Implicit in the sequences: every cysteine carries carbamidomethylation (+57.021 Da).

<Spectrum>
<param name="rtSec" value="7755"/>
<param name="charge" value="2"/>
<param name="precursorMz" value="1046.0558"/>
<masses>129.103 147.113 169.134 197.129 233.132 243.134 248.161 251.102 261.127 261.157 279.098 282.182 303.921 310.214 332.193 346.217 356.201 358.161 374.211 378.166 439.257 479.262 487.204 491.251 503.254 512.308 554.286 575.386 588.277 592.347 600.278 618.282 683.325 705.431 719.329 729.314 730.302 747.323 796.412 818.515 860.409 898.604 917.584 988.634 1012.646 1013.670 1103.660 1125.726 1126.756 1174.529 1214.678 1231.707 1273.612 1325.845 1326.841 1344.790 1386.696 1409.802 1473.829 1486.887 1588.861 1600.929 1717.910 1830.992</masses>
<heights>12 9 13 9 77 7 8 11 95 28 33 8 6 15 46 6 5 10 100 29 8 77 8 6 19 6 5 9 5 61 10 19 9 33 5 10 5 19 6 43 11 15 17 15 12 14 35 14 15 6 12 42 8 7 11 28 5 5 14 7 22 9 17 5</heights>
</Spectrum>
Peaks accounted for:
ion	m/z
b3	374.211
b2	261.127
a2	233.132
y4	479.262
y5	592.347
y3	332.193
y7	818.515
y11	1231.707
y6	705.431
y2	261.157
y12	1344.790
y14	1588.861
b5	618.282
b4	503.254
b6	747.323
y15	1717.910
y8	917.584
b3-CH4SO	310.214
y13	1473.829
y11-NH3	1214.678
y1-H2O	129.103
b7	860.409
b6-H2O	729.314
internal-LED	358.161
b2-CH4SO	197.129
b6-CH4SO	683.325
y1	147.113
b4-CH4SO	439.257
b11	1273.612
internal-LEDE	487.204
internal-LE	243.134
b7-CH4SO	796.412
a3	346.217
b10	1174.529
b5-CH4SO	554.286
b3-H2O	356.201
b12	1386.696
a6	719.329
Best hit: M(ox)LLEDELQDAVLLLFANK - 0.99
Modifications: oxidation on M1
Formula: C94H155N21O30S
Monoisotopic mass: 2090.0969 Da
Precursor error: +0.0 ppm
Matched intensity: 75%
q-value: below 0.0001
Protein's organism: Mus musculus
Residues whose order the peaks leave open: M1-L2, Q8-A10

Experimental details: The sample comes from Mus musculus. Sample details: genotype: wild type; health: healthy. Enzymatic digestion was performed using trypsin. Acquisition: HCD on Q Exactive HF-X.